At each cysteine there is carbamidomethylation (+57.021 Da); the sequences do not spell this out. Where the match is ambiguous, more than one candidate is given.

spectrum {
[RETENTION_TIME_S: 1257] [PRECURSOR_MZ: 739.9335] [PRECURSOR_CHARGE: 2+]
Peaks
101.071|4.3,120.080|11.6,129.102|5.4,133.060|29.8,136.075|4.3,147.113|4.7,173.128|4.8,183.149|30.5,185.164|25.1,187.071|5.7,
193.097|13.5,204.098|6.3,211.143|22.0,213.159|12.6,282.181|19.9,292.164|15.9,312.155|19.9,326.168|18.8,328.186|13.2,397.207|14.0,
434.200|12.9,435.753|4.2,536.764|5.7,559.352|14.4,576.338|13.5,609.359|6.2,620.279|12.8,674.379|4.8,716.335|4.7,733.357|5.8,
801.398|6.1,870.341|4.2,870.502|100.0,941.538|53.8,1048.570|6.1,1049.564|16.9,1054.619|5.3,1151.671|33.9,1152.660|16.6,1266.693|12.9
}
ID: VLDPIAPVDAILSR, near certain, 99%
Calculated monoisotopic mass: 1477.8504 Da
Intensity explained: 69%
Source protein: Guanine nucleotide-binding protein-like 3 homolog (gnl3, Q54KS4)
Protein positions: 340-353
Order taken from the database: V1-L2, P7-V8, A10-R14
Peak identities:
y8 870.50
y9 941.54
y11 1151.67
int. PI-CO 183.15
a2 185.16
int. PI 211.14
int. PIA 282.18
int. PVD 312.16
int. LDP 326.17
y5 559.35
int. DPIA 397.21
y11++ 576.34
b3 328.19
y12 1266.69
b2 213.16
b6 609.36
int. DA 187.07
y10 1054.62
y6 674.38
y8++ 435.75

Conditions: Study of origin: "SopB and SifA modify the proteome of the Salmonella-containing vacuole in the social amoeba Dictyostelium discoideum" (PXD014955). The study's record names Dictyostelium discoideum and Salmonella enterica subsp. enterica serovar Typhimurium str. 14028S. Experimental condition: fraction: gel slice 4. Enzymatic digestion was performed using trypsin. For these measurements the instrument was Q Exactive and fragmentation was done by HCD.